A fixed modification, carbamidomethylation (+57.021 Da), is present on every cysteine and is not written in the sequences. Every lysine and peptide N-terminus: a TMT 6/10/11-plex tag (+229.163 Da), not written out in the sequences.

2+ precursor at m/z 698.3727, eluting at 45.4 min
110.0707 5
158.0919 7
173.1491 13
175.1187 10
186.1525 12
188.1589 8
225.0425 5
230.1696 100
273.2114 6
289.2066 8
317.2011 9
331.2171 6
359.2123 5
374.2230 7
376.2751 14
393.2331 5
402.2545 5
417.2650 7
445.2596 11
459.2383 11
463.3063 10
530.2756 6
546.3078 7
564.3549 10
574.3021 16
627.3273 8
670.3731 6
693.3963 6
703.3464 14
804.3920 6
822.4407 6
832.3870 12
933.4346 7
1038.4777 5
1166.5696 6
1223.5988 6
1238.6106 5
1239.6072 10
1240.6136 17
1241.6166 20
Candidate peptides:
  SGAEEQ[Deamidated]TSK (99%)
Chemical formula: C52[13C]8H100N12[15N]2O23
Error: +1.0 ppm
Share of listed intensity explained: 57%
Bonds covered: 8 of 8
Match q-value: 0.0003
Assignments:
m/z 230.1696: cleaved tag
m/z 289.2066: a1
m/z 317.2011: b1
m/z 374.2230: b2
m/z 376.2751: y1
m/z 417.2650: a3
m/z 445.2596: b3
m/z 463.3063: y2
m/z 546.3078: a4
m/z 564.3549: y3
m/z 574.3021: b4
m/z 693.3963: y4
m/z 703.3464: b5
m/z 804.3920: a6
m/z 822.4407: y5
m/z 832.3870: b6
m/z 933.4346: b7

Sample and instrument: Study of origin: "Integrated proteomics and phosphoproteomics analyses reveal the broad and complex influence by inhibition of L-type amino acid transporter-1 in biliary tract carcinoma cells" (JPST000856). In terms of species, the sample is from Homo sapiens. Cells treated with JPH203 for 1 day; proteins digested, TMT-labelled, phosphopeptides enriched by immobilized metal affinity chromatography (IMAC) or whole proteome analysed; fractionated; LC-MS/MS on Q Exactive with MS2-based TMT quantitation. Sample details: strain: HuCCT1; material: biliary tract cancer cells; extract: whole proteome. The digesting enzyme was trypsin. The peptides were measured on Q Exactive.